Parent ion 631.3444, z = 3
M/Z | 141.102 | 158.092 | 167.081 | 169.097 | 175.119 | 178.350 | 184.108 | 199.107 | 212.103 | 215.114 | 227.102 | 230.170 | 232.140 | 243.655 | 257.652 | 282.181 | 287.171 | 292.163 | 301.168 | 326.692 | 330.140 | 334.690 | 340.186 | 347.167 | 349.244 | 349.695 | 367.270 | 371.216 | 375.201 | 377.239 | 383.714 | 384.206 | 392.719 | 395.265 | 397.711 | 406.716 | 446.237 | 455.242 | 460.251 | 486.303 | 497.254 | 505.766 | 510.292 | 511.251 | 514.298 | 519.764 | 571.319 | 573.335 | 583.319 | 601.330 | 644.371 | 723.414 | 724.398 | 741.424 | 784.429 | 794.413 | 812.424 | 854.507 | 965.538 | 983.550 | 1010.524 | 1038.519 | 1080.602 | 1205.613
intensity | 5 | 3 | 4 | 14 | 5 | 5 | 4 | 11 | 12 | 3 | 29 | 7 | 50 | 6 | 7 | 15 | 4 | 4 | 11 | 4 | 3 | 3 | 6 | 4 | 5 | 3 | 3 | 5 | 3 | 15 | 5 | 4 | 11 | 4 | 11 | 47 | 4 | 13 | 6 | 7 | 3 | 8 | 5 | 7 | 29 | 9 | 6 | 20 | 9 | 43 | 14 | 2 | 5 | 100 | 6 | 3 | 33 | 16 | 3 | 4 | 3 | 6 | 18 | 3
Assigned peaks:
175.119 y1 +R
232.140 y2 +G
347.167 y3 +D
460.251 y4 +L
573.335 y5 +L
287.171 y5^2+
644.371 y6 +A
741.424 y7 +P
371.216 y7^2+
854.507 y8 +I
983.550 y9 +E
1080.602 y10 +P
377.239 b1 +[TMT6plex]-F
514.298 b2 +H
257.652 b2^2+
601.330 b3 +S
301.168 b3^2+
349.695 b4^2+ +P
812.424 b5 +N
406.716 b5^2+
455.242 b6^2+ +P
1038.519 b7 +E
519.764 b7^2+
158.092 y1-NH3
215.114 y2-NH3
330.140 y3-NH3
723.414 y7-H2O
724.398 y7-NH3
965.538 y9-H2O
583.319 b3-H2O
292.163 b3-H2O^2+
794.413 b5-H2O
397.711 b5-H2O^2+
446.237 b6-H2O^2+
511.251 b7-NH3^2+
349.244 a1
486.303 a2
784.429 a5
1010.524 a7
141.102 internal PA-CO
169.097 internal PA
184.108 internal PN-CO
199.107 internal PE-CO
212.103 internal PN
227.102 internal PE
282.181 internal IPA
340.186 internal PEI
395.265 internal IPAL
510.292 internal PALLD
230.170 cleaved tag
Possible identities:
1) [TMT6plex]-FHSPNPEIPALLDGR: 99%
Molecular formula: C83[13C]4H135N22[15N]O24
Mass error: -2.2 ppm
Explained intensity: 91%
Bonds covered: 14 of 14
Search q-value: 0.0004
From protein: Fatty acid synthase (FASN, P49327)
Position in protein: 359-373
Residues whose order the peaks leave open: none

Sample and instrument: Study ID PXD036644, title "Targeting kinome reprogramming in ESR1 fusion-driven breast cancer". Organisms in this study: Homo sapiens and Mus musculus. Experimental condition: material: patient-derived xenograft tumor; clinical group: ER-positive breast cancer; fraction: 04. The enzyme used for digestion was trypsin. Mass spectrometer: LTQ Orbitrap. Fragmentation method: HCD.